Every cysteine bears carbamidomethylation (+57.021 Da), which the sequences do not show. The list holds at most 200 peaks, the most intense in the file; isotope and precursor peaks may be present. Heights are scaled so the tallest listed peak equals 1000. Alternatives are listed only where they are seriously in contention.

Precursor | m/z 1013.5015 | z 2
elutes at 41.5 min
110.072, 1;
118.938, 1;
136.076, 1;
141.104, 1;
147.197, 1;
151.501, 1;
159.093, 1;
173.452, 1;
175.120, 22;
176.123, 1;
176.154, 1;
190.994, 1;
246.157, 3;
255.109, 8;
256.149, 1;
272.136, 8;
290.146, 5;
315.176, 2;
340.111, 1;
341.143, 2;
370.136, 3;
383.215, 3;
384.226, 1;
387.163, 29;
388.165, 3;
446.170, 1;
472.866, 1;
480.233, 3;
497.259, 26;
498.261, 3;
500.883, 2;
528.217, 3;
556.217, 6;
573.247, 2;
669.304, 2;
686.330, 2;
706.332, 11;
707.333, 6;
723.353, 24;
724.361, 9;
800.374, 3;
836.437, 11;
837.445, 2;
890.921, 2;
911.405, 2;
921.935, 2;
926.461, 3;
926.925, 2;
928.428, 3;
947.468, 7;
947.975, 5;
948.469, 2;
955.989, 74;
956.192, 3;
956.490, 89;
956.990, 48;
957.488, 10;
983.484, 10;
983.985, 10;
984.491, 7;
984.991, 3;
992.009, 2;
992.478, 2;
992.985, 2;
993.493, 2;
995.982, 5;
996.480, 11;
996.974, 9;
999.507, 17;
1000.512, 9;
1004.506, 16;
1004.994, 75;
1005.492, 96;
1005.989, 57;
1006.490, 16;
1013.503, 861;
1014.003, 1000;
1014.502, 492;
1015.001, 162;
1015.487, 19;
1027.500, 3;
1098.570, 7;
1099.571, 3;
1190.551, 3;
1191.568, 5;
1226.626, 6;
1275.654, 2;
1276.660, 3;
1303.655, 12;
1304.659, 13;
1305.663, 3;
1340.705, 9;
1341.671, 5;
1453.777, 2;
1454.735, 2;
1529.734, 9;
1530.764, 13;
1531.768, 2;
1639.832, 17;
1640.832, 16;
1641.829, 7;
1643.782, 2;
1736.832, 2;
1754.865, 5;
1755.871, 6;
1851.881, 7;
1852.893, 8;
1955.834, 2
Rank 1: DRDWINQVYLPENHAR (firm)
Modifications: none; Molecular formula: C89H132N28O27; Theoretical neutral mass: 2024.9817 Da; Backbone bonds with an ion: 14 of 15; Protein's organism: Homo sapiens; Residues whose order the peaks leave open: P11-E12
Annotation:
175.120	y1
246.157	y2
383.215	y3
497.259	y4
723.353	y6
836.437	y7
999.507	y8
1098.570	y9
1226.626	y10
1453.777	y12
1639.832	y13
1754.865	y14
955.989	y15^2+
272.136	b2
387.163	b3
573.247	b4
686.330	b5
800.374	b6
928.428	b7
1027.500	b8
1190.551	b9
1303.655	b10
1529.734	b12
1643.782	b13
890.921	b14^2+
1851.881	b15
480.233	y4-17
706.332	y6-17
1736.832	y14-18
947.468	y15-17^2+
255.109	b2-17
370.136	b3-17
556.217	b4-17
669.304	b5-17
911.405	b7-17
1275.654	a10
1004.506	parent-18^2+
1004.994	parent-17^2+
1013.503	parent^2+
110.072	immonium H
136.076	immonium Y
159.093	immonium W
176.123	y1 isotope
388.165	b3 isotope
498.261	y4 isotope
707.333	y6-17 isotope
724.361	y6 isotope
837.445	y7 isotope
947.975	y15-17^2+ isotope
948.469	y15-17^2+ 2nd isotope
956.490	y15^2+ isotope
956.990	y15^2+ 2nd isotope
957.488	y15^2+ 3rd isotope
1000.512	y8 isotope
1005.492	parent-17^2+ isotope
1005.989	parent-17^2+ 2nd isotope
1006.490	parent-17^2+ 3rd isotope
1014.003	parent^2+ isotope
1014.502	parent^2+ 2nd isotope
1015.001	parent^2+ 3rd isotope
1099.571	y9 isotope
1276.660	a10 isotope
1304.659	b10 isotope
1305.663	b10 2nd isotope
1640.832	y13 isotope
1641.829	y13 2nd isotope
1755.871	y14 isotope
1852.893	b15 isotope

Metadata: Material from Homo sapiens was analysed. Digestion enzyme: trypsin. Frag. method: HCD.